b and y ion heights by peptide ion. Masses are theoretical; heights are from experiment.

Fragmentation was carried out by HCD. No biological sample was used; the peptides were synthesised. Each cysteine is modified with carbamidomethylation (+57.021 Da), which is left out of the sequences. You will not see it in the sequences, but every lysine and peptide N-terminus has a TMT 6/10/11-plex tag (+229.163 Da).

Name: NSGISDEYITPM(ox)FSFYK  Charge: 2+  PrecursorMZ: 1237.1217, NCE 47
344.213 789 b1
376.276 589 y1
431.245 500 b2
488.267 999 b3
539.339 330 y2
601.351 380 b4
686.407 170 y3
688.383 160 b5
773.440 110 y4
803.410 909 b6
920.508 50 y5
932.452 470 b7
1095.516 120 b8

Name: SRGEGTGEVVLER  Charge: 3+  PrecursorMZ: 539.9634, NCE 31
175.119 669 y1
237.155 90 b2++
258.661 10 y4++
265.666 20 b3++
304.162 60 y2
330.187 290 b4++
358.698 20 b5++
409.222 60 b6++
417.246 170 y3
437.733 50 b7++
502.254 460 b8++
516.314 360 y4
551.788 709 b9++
601.322 999 b10++
615.382 320 y5
657.864 529 b11++
722.386 869 b12++
801.446 180 y7
902.494 40 y8
959.516 150 y9
1003.501 40 b8
1102.569 40 b9
1145.580 40 y11
1201.637 20 b10

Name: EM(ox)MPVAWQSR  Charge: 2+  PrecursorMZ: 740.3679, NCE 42
175.119 865 y1
262.151 175 y2
359.213 999 b1
390.210 144 y3
506.248 247 b2
576.289 165 y4
637.289 247 b3
647.326 185 y5
734.341 31 b4
746.394 51 y6
833.410 82 b5
843.447 659 y7
904.447 103 b6
974.488 196 y8

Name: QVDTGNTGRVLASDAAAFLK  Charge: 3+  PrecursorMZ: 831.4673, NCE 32
120.081 20 Imm-F
358.229 240 b1
376.276 300 y1
457.297 110 b2
489.360 180 y2
572.324 470 b3
579.807 150 b9++
629.341 50 b10++
636.428 140 y3
673.372 30 b4
685.883 50 b11++
707.465 140 y4
721.402 60 b12++
730.393 20 b5
764.918 40 b13++
778.502 80 y5
822.431 999 b14++
824.983 20 y14++
844.436 40 b6
849.540 430 y6
857.950 100 b15++
882.004 10 y15++
893.468 130 b16++
910.515 30 y16++
928.987 150 b17++
945.484 20 b7
961.039 430 y17++
964.567 30 y7
1002.521 140 b18++
1018.552 100 y18++
1051.599 40 y8
1059.063 70 b19++
1068.087 150 y19++
1122.636 40 y9
1235.720 20 y10
1334.788 20 y11

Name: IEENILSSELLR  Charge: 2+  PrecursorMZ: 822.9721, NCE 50
175.119 939 y1
288.203 80 y2
343.254 410 b1
401.287 110 y3
472.297 440 b2
530.330 30 y4
601.339 490 b3
617.362 30 y5
704.394 30 y6
715.382 999 b4
817.478 30 y7
828.466 230 b5
941.551 40 b6
1028.583 20 b7

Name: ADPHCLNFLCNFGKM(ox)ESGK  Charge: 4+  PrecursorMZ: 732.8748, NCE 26
325.677 31 b4++
405.692 77 b5++
416.234 999 b2
462.234 46 b6++
519.255 108 b7++
520.329 15 y3
592.790 123 b8++
605.847 61 y7++
649.332 77 b9++
650.346 46 b4
679.381 31 y8++
736.403 77 y9++
760.709 15 b15+++
786.368 15 b11++
806.071 15 y16+++
816.418 154 y10++
838.422 722 y17+++
859.903 15 b12++
872.960 77 y11++
946.494 46 y12++
1003.516 46 y13++
1060.058 31 y14++
1140.073 15 y15++
1140.560 15 b15++

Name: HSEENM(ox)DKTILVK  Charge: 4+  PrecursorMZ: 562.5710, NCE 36
184.118 30 b1++
227.634 40 b2++
292.156 140 b3++
356.677 170 b4++
367.229 210 b1
376.276 699 y1
413.698 290 b5++
454.261 100 b2
475.344 829 y2
482.575 150 b8+++
487.216 100 b6++
516.257 70 b9+++
544.729 50 b7++
580.413 170 y6++
583.304 210 b3
588.428 999 y3
637.926 200 y7++
701.512 180 y4
712.346 200 b4
723.358 60 b8++
768.465 30 y9++
773.882 110 b9++
802.560 110 y5
826.389 150 b5
830.424 50 b10++
832.987 20 y10++
897.508 10 y11++
1088.452 10 b7

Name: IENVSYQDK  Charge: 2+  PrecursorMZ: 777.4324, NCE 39
343.254 450 b1
376.276 999 y1
472.297 460 b2
491.303 200 y2
586.340 619 b3
619.361 200 y3
685.408 340 b4
772.440 280 b5
782.425 190 y4
869.457 360 y5
935.504 110 b6
968.525 100 y6
1063.562 90 b7
1082.568 110 y7
1178.589 210 b8
1211.611 160 y8

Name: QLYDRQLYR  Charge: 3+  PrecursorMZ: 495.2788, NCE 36
175.119 999 y1
338.182 210 y2
358.229 689 b1
368.217 639 y5++
451.266 260 y3
453.256 340 b5++
471.313 679 b2
507.262 70 y7++
517.285 360 b6++
563.804 190 y8++
573.827 210 b7++
579.325 460 y4
634.376 260 b3
655.359 280 b8++
735.426 40 y5
749.403 549 b4
905.504 50 b5
1126.600 50 y8

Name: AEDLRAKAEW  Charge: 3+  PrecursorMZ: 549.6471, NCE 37
205.097 20 y1
301.207 20 b1
407.735 20 b5++
430.250 70 b2
495.290 10 y6++
545.277 849 b3
551.832 999 y7++
609.346 20 y8++
658.361 20 b4
673.867 10 y9++
762.435 30 y4
833.472 60 y5
885.499 10 b6

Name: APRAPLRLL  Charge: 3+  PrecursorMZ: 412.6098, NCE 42
132.102 90 y1
245.186 50 y2
277.684 470 b3++
301.207 999 b1
306.216 50 y5++
313.203 280 b4++
361.729 90 b5++
398.260 30 b2
401.287 130 y3
418.271 160 b6++
468.311 80 y8++
514.371 150 y4
554.361 20 b3
611.424 380 y5
682.461 170 y6
722.451 10 b5
835.535 20 b6

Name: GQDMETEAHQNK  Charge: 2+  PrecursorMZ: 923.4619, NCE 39
287.192 180 b1
376.276 320 y1
415.250 180 b2
490.319 420 y2
530.277 999 b3
618.377 460 y3
661.318 180 b4
678.806 40 b10++
755.436 350 y4
790.360 320 b5
826.473 230 y5
891.408 200 b6
955.516 80 y6
1020.451 480 b7
1056.564 120 y7
1091.488 440 b8
1185.606 50 y8
1228.547 220 b9
1316.647 160 y9
1356.605 70 b10
1470.648 40 b11

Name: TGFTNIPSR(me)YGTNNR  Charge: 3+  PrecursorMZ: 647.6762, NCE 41
175.119 460 y1
289.162 70 y2
331.218 170 b1
388.239 260 b2
403.205 50 y3
504.252 30 y4
535.308 440 b3
539.773 80 y9++
561.274 250 y5
596.315 30 y10++
609.346 50 b9++
636.355 430 b4
703.860 40 y12++
724.337 310 y6
750.398 999 b5
769.912 30 b12++
805.905 100 y14++
826.933 40 b13++
863.482 150 b6
883.955 120 b14++
894.454 170 y7

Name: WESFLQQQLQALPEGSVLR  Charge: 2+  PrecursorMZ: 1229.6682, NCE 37
175.119 390 y1
288.203 70 y2
387.271 40 y3
416.250 519 b1
474.303 40 y4
531.325 659 y5
545.292 719 b2
632.324 599 b3
660.367 50 y6
757.420 999 y7
779.393 709 b4
870.504 290 y8
892.477 519 b5
941.541 260 y9
1020.535 370 b6
1069.600 190 y10
1148.594 200 b7
1182.684 190 y11
1276.652 170 b8
1310.743 140 y12
1389.736 80 b9
1438.801 100 y13
1517.795 60 b10
1566.860 90 y14
1588.832 50 b11
1679.944 60 y15
1701.916 20 b12
1914.044 20 y17